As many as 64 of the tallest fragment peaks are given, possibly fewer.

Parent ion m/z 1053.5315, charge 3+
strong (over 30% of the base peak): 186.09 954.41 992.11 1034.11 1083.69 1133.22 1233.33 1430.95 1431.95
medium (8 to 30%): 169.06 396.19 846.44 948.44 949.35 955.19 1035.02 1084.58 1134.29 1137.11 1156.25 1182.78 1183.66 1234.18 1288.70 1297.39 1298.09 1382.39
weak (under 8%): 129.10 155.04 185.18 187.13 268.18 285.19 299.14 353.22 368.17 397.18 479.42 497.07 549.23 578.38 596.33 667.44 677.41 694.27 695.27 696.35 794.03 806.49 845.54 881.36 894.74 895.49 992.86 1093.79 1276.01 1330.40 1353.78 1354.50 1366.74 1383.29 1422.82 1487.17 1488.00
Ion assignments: 169.06 [b(2)-NH3] | 186.09 [b(2)] | 299.14 [b(3)] | 396.19 [b(4)] | 397.18 [b(4) 13C] | 549.23 [b(6)-NH3] | 677.41 [b(7)-NH3] | 694.27 [b(7)] | 846.44 [y(7)] | 954.41 [y(26)³⁺] | 992.11 [y(27)³⁺] | 1034.11 [y(18)²⁺] | 1083.69 [y(19)²⁺] | 1133.22 [y(20)²⁺] | 1182.78 [y(21)²⁺] | 1233.33 [y(22)²⁺] | 1297.39 [y(23)²⁺] | 1353.78 [y(24)²⁺] | 1382.39 [y(25)²⁺] | 1430.95 [y(26)²⁺] | 1487.17 [y(27)²⁺]
Peptide: GQLPGLQTVVVPGGREEETSYDVSGLWER (good)
Modifications: none; Chemical formula: C138H216N38O47; Calculated monoisotopic mass: 3157.5680 Da; Precursor error: +1.5 ppm; From protein: RIKEN cDNA 4933427D14 gene (4933427D14Rik, A0A0N4SUT6); Residues: 447-475; Species: Mus musculus; Measured neutral mass: 3157.573 Da; Residues the ladder does not order: G1-Q2, P12-D22, V23-R29

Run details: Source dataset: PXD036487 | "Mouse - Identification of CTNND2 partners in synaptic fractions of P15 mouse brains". The biological material was derived from Mus musculus. Digest: trypsin. Instrument: Orbitrap Fusion, HCD. Low-resolution MS/MS; allow 0.5 m/z on fragment masses.